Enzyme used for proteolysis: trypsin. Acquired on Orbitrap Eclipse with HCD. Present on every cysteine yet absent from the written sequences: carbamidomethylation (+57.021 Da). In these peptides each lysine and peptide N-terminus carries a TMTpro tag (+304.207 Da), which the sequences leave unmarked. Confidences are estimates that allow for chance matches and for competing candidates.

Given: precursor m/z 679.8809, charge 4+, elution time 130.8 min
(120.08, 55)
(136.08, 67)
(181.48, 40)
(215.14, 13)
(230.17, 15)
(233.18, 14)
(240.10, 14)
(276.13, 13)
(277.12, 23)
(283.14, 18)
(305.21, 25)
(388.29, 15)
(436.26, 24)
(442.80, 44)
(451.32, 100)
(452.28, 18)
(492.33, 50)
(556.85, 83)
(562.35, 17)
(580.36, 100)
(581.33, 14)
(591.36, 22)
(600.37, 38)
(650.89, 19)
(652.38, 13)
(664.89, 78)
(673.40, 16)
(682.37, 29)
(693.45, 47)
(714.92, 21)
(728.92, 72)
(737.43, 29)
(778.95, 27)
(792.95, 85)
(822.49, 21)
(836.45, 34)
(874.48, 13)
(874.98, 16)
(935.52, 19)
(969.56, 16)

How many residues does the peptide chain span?
The peptide is 14 residues long.

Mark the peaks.
| m/z | ion |
|---|---|
| 451.32 | y1 +K |
| 580.36 | y2 +E |
| 693.45 | y3 +I |
| 822.49 | y4 +E |
| 969.56 | y5 +F |
| 452.28 | b1 +F |
| 442.80 | b2²⁺ +K |
| 492.33 | b3²⁺ +V |
| 556.85 | b4²⁺ +E |
| 600.37 | b5²⁺ +S |
| 664.89 | b6²⁺ +E |
| 728.92 | b7²⁺ +Q |
| 792.95 | b8²⁺ +Q |
| 874.48 | b9²⁺ +Y |
| 562.35 | y2-H2O |
| 591.36 | b5-H2O²⁺ |
| 277.12 | int. FE |
| 120.08 | Imm-F |
| 136.08 | Imm-Y |
| 305.21 | tag ion |
| 874.98 | b9²⁺ iso1 |

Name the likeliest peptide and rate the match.
1. FKVESEQQYFEIEK (0.99)

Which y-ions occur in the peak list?
y1, y2, y3, y4 and y5.

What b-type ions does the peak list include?
b1, b2, b3, b4, b5, b6, b7, b8 and b9.

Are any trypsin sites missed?
Yes, 1; the enzyme did not cut after K2.

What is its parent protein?
Nucleoprotein TPR (TPR, P12270, Homo sapiens), residues 46 to 59 (shared; other genes: 1).